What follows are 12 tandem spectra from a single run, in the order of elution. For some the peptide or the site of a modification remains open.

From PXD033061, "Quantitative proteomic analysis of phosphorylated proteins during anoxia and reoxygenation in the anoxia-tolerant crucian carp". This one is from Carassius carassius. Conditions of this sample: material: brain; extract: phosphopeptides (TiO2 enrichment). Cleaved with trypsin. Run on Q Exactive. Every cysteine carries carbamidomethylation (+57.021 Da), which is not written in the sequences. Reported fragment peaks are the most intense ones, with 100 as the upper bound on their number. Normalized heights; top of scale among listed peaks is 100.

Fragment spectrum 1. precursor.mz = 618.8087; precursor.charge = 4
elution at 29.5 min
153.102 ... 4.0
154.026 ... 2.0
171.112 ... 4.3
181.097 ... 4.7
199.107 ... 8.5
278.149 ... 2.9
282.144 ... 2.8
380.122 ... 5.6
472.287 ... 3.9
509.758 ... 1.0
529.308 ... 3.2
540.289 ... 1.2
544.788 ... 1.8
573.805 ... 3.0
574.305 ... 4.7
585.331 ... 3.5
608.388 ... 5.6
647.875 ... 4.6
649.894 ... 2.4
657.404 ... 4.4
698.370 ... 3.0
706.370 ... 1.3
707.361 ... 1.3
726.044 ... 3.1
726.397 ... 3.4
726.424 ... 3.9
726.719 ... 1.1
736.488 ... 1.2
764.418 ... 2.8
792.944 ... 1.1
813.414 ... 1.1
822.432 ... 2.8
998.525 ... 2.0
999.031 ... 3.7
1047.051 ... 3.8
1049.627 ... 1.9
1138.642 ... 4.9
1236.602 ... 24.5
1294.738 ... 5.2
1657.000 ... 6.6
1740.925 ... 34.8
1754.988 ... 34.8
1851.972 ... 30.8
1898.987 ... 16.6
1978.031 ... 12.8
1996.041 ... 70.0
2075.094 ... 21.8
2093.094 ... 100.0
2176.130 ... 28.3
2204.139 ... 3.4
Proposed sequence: TPT(+79.97)PPGTPPHDSSQLRPRPTPR (prob. 60%); or T(+79.97)PTPPGTPPHDSSQLRPRPTPR (prob. 25%)
Localization is not certain.
From protein: Rho GTPase-activating protein 17 (LOC113046657, A0A6P6JTX4)
Marked peaks for the first candidate:
1294.738  y11
647.875  y11^2
822.432  y14^2
1740.925  y15
1898.987  y17
1996.041  y18
998.525  y18^2
2093.094  y19
1047.051  y19^2
698.370  y19^3
199.107  b2
380.122  b3
1978.031  y18-18
2075.094  y19-18
2176.130  y20-98
181.097  b2-18
282.144  b3-98
171.112  a2
1236.602  p^2
999.031  y18^2 isotope

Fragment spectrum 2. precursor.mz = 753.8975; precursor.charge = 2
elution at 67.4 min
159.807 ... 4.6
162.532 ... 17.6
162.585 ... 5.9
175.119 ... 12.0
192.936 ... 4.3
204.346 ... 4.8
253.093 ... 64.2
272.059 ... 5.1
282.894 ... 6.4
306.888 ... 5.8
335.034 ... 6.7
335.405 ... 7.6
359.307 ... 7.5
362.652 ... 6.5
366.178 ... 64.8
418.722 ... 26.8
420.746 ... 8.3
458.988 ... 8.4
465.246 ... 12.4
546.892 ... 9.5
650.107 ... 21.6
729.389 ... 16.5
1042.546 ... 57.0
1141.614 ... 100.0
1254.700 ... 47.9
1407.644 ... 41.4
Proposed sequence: DHIVEAIIQSPER (prob. 90%)
Elemental formula: C65H107N19O22
Mass error: -2.2 ppm
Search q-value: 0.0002
Residues the ladder does not order: D1-H2, E5-I7, I8-E12
Marked peaks:
175.119  y1
729.389  y6
1042.546  y9
1141.614  y10
1254.700  y11
253.093  b2
366.178  b3
465.246  b4

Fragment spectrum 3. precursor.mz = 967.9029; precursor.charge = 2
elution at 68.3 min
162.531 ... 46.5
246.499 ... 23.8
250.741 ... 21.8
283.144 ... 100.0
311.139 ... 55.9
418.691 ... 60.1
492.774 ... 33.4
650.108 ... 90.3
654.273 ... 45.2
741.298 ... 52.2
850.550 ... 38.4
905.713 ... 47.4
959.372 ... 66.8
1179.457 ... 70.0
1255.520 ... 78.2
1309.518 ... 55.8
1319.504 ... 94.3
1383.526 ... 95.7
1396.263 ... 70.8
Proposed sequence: YFIQGM(+15.99)GYM(+15.99)ASSCMTR (prob. 90%)
Elemental formula: C81H123N21O26S4
Mass error: +4.2 ppm
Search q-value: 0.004
Residues the ladder does not order: Y1-F2, I3-Q4, G5-M6, G7-Y8, M9-A10, S12-R16
Marked peaks:
654.273  y5
741.298  y6
959.372  y8
1179.457  y10
1383.526  y12
311.139  b2
283.144  a2

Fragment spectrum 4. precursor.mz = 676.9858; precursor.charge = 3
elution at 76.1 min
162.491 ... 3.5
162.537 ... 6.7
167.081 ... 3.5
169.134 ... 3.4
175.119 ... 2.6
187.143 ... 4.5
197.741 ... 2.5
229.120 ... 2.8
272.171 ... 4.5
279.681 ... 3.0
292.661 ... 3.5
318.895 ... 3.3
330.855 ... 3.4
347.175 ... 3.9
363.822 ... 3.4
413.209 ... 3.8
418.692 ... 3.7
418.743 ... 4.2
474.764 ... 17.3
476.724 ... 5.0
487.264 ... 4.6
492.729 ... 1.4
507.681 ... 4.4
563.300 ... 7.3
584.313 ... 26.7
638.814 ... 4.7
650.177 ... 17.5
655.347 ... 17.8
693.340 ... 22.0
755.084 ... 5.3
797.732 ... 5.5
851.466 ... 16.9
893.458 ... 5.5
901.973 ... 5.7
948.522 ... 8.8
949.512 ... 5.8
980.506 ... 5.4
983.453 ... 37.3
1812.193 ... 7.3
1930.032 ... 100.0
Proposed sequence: (-17.03)-QEPHRPWS(+79.97)PPVAPTGPGR (prob. 90%)
Elemental formula: C88H130N27O27P
Mass error: -0.6 ppm
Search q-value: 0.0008
From protein: ELM2 and SANT domain-containing protein 1 (elmsan1, A0A6P6R8A1)
Residues the ladder does not order: Q1-S8, P10-V11, T14-G17
Marked peaks:
175.119  y1
487.264  y5
584.313  y6
292.661  y6^2
655.347  y7
851.466  y9
948.522  y10
474.764  y10^2
983.453  b8-98
638.814  b11-98^2

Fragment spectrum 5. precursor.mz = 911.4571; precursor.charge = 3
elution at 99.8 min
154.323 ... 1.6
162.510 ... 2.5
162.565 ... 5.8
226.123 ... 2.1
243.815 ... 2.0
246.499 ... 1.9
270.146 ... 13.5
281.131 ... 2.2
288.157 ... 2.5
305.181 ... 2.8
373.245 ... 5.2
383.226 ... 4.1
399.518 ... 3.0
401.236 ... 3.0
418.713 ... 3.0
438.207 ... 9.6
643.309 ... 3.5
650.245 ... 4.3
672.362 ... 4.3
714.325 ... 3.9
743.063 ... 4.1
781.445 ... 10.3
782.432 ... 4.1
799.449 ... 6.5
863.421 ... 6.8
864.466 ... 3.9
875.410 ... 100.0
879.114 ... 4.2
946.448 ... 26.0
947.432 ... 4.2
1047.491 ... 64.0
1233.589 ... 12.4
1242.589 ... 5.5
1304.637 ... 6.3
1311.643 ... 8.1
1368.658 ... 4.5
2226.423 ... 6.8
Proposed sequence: LSSLPTSIAEDQSVASVTAPQTEDTGK (prob. 90%)
Elemental formula: C114H190N30O47
Mass error: +3.5 ppm
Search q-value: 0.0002
From protein: Microtubule-associated protein 1B-like isoform X1 (LOC113066880, A0A6P6ME03)
Residues the ladder does not order: L1-S3, P5-I8, A9-V14, S16-V17, P20-D24, T25-K27
Marked peaks:
305.181  y3
875.410  y8
438.207  y8^2
946.448  y9
1047.491  y10
1233.589  y12
1304.637  y13
288.157  b3
401.236  b4
799.449  b8
270.146  b3-18
383.226  b4-18
781.445  b8-18
1311.643  b13-18
373.245  a4

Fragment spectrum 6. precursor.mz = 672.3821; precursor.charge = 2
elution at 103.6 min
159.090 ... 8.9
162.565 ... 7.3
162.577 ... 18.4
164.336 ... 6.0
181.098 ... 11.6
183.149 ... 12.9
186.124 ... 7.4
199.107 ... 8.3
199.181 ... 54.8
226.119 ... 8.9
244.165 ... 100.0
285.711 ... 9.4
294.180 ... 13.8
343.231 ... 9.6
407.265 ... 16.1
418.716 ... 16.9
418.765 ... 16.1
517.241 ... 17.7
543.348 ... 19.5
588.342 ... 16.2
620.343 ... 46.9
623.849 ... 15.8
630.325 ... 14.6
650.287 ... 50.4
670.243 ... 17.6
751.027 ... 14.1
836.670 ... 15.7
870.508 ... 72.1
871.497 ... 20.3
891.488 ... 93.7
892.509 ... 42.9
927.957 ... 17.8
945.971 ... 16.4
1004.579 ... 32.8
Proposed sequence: EPLINAYISVPK (prob. 90%)
Elemental formula: C63H102N14O18
Mass error: -0.0 ppm
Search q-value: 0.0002
Residues the ladder does not order: E1-L3, N5-Y7, I8-S9, P11-K12
Marked peaks:
244.165  y2
343.231  y3
543.348  y5
891.488  y8
1004.579  y9
620.343  b6-18
199.107  a2

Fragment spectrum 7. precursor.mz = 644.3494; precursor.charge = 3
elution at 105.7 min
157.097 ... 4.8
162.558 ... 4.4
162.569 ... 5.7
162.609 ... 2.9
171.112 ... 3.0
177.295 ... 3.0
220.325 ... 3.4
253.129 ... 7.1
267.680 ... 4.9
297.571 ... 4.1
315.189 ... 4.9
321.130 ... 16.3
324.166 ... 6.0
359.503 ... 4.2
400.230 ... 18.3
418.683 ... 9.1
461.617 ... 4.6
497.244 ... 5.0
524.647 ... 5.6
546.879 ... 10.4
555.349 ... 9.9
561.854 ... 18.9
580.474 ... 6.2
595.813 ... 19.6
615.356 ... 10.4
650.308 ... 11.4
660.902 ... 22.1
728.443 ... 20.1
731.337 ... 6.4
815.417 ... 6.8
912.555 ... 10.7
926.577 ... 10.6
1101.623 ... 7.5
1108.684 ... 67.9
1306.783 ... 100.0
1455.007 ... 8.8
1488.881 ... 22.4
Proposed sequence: VGS(+79.97)TSLPTPVALISKPQR (prob. 35%); or VGSTS(+79.97)LPTPVALISKPQR (prob. 30%); or VGST(+79.97)SLPTPVALISKPQR (prob. 25%)
Localization is not certain.
From protein: Arf-GAP with GTPase, ANK repeat and PH domain-containing protein 1-like isoform X1 (LOC113041595, A0A6P6J6Q6)
Marked peaks for the first candidate:
400.230  y3
615.356  y5
728.443  y6
912.555  y8
1108.684  y10
1306.783  y12
157.097  b2
1488.881  y14-18
171.112  VA internal

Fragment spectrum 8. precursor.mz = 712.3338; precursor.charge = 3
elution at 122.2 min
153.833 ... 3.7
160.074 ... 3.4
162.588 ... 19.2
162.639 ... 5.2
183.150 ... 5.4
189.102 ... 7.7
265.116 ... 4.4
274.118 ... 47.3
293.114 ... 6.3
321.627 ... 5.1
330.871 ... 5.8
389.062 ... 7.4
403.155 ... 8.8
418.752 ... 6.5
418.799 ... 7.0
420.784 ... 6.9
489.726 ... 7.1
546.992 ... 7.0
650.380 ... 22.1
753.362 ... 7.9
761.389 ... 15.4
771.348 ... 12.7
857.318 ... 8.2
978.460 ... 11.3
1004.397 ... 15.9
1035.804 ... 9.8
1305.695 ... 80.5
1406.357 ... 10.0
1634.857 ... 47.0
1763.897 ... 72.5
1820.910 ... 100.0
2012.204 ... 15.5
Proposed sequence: S(+79.97)FGELTDLRPSVPYTGGMK (prob. 90%)
Elemental formula: C91H144N23O32PS
Mass error: -0.5 ppm
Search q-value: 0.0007
Residues the ladder does not order: S1-F2, T6-D7, L8-V12, P13-K19
Marked peaks:
753.362  y7
1305.695  y12
761.389  y14^2
1634.857  y15
1763.897  y16
1820.910  y17
274.118  b3-98
265.116  YT internal

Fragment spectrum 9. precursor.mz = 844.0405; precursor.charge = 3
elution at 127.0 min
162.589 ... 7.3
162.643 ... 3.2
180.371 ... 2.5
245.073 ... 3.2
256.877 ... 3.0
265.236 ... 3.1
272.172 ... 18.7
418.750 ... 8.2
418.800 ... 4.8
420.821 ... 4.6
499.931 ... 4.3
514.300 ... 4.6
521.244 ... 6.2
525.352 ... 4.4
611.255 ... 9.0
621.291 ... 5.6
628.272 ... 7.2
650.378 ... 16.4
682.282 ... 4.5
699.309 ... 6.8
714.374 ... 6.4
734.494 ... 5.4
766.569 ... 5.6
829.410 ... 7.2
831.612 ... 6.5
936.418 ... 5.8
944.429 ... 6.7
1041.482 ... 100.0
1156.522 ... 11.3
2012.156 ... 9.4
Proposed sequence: EGNPMVAGFQDDLDPDDAELEPR (prob. 90%)
Elemental formula: C106H160N28O42S
Mass error: +1.2 ppm
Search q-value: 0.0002
From protein: Rab-like protein 6 isoform X1 (LOC113091404, A0A6P6NVP0)
Residues the ladder does not order: E1-V6, G8-L13, A18-E19, L20-E21, P22-R23
Marked peaks:
272.172  y2
514.300  y4
714.374  y6
829.410  y7
944.429  y8
1041.482  y9
521.244  y9^2
1156.522  y10
628.272  b6
699.309  b7
611.255  b6-17
682.282  b7-17

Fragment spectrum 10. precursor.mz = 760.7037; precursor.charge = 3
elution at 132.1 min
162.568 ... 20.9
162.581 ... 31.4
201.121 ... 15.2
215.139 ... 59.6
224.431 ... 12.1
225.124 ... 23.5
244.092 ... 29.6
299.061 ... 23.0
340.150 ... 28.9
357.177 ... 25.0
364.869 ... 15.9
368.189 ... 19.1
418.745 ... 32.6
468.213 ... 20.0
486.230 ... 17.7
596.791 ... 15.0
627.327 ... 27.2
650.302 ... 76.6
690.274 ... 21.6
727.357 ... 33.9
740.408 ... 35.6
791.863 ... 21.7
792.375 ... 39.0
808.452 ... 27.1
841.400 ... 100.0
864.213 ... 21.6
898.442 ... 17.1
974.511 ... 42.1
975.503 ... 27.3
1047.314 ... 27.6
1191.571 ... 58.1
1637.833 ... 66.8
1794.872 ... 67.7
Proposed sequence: ELDQLVEMANYYALSHQQK (prob. 90%)
Elemental formula: C100H154N26O33S
Mass error: +0.0 ppm
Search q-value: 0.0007
Residues the ladder does not order: E1-Q4, M8-Y11, Y12-A13, S15-K19
Marked peaks:
627.327  y5
740.408  y6
974.511  y8
727.357  y12^2
791.863  y13^2
841.400  y14^2
1794.872  y15
225.124  b2-18
340.150  b3-18
468.213  b4-18
215.139  a2
244.092  DQ internal
357.177  LDQ internal

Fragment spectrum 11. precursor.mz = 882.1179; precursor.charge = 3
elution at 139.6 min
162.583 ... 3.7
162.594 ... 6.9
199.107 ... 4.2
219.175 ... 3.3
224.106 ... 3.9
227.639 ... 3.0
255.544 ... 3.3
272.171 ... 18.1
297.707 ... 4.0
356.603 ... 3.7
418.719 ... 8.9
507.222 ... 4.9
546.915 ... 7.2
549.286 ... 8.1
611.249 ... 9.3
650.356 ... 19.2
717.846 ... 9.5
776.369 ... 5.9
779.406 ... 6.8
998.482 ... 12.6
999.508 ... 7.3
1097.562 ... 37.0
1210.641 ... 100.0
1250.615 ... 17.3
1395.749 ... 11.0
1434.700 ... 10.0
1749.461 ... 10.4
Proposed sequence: LPEFRPEEVLPSPTLQSLATS(+79.97)PR (prob. 80%)
Marked peaks:
272.171  y2
611.249  y5
1250.615  y11
1434.700  y13
717.846  y13^2
998.482  b8
1097.562  b9
549.286  b9^2
1210.641  b10
199.107  PT internal

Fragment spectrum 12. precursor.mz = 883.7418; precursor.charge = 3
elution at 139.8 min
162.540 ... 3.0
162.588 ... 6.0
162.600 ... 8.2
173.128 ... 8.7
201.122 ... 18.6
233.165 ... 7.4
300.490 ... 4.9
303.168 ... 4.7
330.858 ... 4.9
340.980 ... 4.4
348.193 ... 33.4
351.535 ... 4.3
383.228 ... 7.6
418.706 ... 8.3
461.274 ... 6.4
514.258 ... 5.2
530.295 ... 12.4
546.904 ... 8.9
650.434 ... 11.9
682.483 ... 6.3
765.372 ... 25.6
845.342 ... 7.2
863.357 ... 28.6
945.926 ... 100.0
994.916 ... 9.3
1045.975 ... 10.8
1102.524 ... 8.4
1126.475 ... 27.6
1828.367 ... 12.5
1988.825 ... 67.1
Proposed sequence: SLFLSIPVENFEDHSAPPS(+79.97)PEEK (prob. 90%)
Elemental formula: C116H174N27O42P
Mass error: -0.4 ppm
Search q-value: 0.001
Residues the ladder does not order: S1-L2, S5-I6, P7-A16, P17-K23
Marked peaks:
863.357  y7
1988.825  y17
994.916  y17^2
201.122  b2
348.193  b3
461.274  b4
765.372  y7-98
845.342  y7-18
418.706  y8-98^2
945.926  y17-98^2
1045.975  y19-98^2
1102.524  y20-98^2
530.295  b5-18
173.128  a2